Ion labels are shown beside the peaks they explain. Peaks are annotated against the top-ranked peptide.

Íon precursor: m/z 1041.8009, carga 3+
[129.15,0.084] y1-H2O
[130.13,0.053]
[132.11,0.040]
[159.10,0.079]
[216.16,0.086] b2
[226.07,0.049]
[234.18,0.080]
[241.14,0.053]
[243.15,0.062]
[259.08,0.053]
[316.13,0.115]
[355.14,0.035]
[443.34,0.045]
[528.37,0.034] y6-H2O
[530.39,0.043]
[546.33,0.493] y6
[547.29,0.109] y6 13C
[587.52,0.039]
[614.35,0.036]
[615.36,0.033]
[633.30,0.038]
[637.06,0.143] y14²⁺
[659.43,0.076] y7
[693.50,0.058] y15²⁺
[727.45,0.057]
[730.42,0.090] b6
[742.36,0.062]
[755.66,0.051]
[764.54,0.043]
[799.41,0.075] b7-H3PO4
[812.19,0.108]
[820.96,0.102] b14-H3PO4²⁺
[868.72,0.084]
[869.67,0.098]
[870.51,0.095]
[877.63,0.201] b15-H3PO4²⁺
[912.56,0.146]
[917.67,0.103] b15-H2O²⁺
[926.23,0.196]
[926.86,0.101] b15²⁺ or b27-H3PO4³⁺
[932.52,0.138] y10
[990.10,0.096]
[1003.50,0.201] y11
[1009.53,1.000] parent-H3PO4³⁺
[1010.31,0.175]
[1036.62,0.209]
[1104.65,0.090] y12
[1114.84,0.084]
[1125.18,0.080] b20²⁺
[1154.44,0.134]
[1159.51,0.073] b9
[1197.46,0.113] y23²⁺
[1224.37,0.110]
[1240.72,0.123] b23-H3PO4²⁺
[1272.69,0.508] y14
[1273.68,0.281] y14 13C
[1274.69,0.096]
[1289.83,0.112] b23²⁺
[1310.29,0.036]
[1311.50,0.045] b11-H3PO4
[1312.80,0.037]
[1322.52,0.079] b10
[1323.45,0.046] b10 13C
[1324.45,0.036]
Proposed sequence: SQNREDS(+79.97)FDYSKSNLPATAGSEIPGGSTK
Est. probability: 95%
Formula: C127H200N37O53P
Calculated monoisotopic mass: 3122.3830 Da
Precursor mass error: -0.7 ppm

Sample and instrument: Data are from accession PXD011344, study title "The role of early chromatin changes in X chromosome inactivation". Source species: Mus musculus. The proteins underwent trypsin digestion. MS instrument: Orbitrap Fusion | fragmentation: HCD. Low-resolution MS/MS; allow 0.5 m/z on fragment masses.